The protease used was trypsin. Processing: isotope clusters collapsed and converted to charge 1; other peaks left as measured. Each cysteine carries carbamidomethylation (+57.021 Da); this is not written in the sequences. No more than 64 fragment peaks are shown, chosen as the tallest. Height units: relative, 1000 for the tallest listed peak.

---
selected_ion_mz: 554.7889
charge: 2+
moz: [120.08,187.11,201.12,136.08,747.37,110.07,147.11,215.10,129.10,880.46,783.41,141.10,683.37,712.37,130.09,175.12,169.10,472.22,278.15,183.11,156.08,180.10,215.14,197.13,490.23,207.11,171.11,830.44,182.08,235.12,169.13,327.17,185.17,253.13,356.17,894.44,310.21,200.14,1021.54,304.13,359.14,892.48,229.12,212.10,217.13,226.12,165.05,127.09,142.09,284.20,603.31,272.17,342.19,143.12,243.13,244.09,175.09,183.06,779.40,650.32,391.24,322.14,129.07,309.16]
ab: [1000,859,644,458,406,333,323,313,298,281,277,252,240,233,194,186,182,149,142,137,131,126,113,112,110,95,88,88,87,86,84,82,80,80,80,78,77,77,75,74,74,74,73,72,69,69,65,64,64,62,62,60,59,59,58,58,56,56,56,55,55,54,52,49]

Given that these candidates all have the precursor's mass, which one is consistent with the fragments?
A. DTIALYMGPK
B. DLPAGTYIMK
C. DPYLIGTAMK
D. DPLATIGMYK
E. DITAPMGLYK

The answer is B, DLPAGTYIMK. Matching b and y ions: 3 for A, 7 for B, 2 for C, 3 for D and 4 for E.

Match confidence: 99%
Fragment matches: 129.10 [y(1)-H2O]; 130.09 [y(1)-NH3]; 136.08 [Imm-Y]; 147.11 [y(1)]; 201.12 [a(2)]; 226.12 [internal PAG]; 229.12 [b(2)]; 278.15 [y(2)]; 304.13 [internal GTY-H2O]; 322.14 [internal GTY]; 327.17 [internal PAGT]; 391.24 [y(3)]; 490.23 [internal PAGTY]; 603.31 [internal PAGTYI]; 712.37 [y(6)]; 783.41 [y(7)]; 880.46 [y(8)]